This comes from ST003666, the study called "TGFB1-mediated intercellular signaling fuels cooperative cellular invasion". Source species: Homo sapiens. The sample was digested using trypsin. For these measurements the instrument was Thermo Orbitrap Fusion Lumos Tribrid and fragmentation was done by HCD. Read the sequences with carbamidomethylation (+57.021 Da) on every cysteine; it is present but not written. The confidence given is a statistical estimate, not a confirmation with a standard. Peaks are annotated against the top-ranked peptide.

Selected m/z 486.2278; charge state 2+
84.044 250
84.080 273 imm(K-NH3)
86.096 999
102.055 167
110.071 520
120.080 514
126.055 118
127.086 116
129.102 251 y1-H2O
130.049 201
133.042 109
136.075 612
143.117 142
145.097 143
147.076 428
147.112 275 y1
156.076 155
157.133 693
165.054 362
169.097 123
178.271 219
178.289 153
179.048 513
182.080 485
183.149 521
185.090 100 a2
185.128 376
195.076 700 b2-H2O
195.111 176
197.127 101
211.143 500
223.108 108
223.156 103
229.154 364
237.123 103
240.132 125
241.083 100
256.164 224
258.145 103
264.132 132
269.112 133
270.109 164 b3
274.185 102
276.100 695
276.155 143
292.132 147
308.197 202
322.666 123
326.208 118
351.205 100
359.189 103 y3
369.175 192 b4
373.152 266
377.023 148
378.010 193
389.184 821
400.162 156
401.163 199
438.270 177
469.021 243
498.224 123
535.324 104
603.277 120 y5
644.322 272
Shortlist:
- PDGVPM[Oxidation]PDK: long shot
Observed mass: 970.441 Da